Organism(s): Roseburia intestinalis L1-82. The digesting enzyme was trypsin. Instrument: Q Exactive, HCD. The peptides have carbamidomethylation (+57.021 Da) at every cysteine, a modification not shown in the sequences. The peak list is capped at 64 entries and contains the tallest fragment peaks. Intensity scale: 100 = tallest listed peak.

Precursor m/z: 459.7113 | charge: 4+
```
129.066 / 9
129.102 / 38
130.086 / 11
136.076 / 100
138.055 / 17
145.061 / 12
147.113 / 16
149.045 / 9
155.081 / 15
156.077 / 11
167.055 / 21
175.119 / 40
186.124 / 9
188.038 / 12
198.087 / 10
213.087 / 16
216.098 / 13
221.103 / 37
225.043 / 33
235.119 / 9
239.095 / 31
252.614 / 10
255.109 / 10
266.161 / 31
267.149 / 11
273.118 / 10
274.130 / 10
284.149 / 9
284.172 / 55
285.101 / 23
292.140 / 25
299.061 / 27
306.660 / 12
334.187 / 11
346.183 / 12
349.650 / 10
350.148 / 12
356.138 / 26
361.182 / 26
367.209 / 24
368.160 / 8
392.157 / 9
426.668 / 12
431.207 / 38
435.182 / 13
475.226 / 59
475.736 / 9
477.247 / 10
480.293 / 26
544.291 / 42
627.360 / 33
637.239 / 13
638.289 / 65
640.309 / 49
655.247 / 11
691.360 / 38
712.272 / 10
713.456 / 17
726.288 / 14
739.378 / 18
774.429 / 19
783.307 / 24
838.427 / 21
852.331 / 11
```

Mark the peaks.
147.113: y1 +K, 284.172: y2 +H, 431.207: y3 +M[Oxidation], 544.291: y4 +I, 691.360: y5 +F, 346.183: y5²⁺, 838.427: y6 +F, 356.138: b3 +AM[Oxidation]H, 655.247: b6 +PDS, 726.288: b7 +A, 783.307: b8 +G, 392.157: b8²⁺, 129.102: y1-H2O, 130.086: y1-NH3, 266.161: y2-H2O, 267.149: y2-NH3, 367.209: y3-CH4SO, 480.293: y4-CH4SO, 627.360: y5-CH4SO, 774.429: y6-CH4SO, 155.081: b2-CH4SO, 292.140: b3-CH4SO, 435.182: b4-H2O, 637.239: b6-H2O, 852.331: b9-H2O, 426.668: b9-H2O²⁺, 198.087: SAG-H2O internal, 216.098: SAG internal, 255.109: GSQ-H2O internal, 273.118: GSQ internal, 350.148: HPD internal

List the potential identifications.
AM[Oxidation]HPDSAGSQFFIM[Oxidation]HK - firm, 99%

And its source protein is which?
Peptidyl-prolyl cis-trans isomerase (ppiB, C7G6M5), residues 97 to 112.

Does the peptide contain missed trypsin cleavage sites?
There are none.

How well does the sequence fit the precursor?
Calculated m/z: 459.7105; error: +1.6 ppm.

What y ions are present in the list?
y1, y2, y3, y4, y5 and y6.